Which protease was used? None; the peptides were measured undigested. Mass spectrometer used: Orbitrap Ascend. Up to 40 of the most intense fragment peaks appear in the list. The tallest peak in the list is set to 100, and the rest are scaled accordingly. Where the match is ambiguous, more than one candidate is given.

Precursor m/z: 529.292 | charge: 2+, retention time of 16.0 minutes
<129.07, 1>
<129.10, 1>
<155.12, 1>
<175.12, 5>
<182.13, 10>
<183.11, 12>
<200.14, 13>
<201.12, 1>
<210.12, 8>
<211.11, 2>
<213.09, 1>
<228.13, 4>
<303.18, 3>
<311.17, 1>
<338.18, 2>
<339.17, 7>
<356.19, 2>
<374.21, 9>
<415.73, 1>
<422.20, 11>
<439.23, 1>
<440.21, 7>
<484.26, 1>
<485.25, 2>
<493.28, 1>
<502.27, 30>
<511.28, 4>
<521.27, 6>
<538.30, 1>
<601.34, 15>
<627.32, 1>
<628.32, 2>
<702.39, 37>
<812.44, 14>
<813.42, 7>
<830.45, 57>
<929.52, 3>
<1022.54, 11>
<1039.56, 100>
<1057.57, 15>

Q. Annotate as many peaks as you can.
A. [(175.12, "y1"), (183.11, "int(TV-H2O)"), (200.14, "a2"), (201.12, "int(TV)"), (210.12, "b2-H2O"), (211.11, "b2-NH3"), (228.13, "b2"), (303.18, "y2"), (338.18, "b3-H2O"), (339.17, "b3-NH3"), (356.19, "b3"), (374.21, "y3"), (415.73, "y7 2+"), (439.23, "b4-H2O"), (440.21, "b4-NH3"), (484.26, "y4-H2O"), (485.25, "y4-NH3"), (502.27, "y4"), (538.30, "b5-H2O"), (601.34, "y5"), (702.39, "y6"), (812.44, "y7-H2O"), (813.42, "y7-NH3"), (830.45, "y7"), (929.52, "y8")]

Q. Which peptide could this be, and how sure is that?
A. {"QVQTVQAQR": "very high, 99%"}

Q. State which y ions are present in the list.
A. y1, y2, y3, y4, y5, y6, y7 and y8.

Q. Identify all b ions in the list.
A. b2 and b3.

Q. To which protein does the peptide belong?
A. Sterol regulatory element-binding protein 2 (SREBF2, Q12772), residues 202 to 210.